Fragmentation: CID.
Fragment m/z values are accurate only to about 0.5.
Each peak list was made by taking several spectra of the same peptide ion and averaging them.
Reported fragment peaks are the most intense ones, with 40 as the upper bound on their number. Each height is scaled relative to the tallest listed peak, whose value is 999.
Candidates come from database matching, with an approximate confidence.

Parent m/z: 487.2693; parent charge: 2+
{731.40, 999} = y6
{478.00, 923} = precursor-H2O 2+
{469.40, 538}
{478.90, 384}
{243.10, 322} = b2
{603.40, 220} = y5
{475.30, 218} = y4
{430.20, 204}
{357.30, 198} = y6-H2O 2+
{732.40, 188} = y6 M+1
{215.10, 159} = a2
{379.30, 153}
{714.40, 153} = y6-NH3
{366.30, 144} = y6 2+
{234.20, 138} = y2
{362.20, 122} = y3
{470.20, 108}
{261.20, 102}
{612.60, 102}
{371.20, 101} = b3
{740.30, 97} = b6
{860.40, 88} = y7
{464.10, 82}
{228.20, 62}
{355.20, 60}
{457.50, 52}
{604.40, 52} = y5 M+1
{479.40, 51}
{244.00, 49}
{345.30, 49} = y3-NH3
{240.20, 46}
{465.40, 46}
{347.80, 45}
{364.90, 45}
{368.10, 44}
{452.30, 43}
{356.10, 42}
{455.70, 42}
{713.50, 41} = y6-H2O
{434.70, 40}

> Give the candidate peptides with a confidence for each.
IEQQLQSK - 99%

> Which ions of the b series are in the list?
b2, b3 and b6.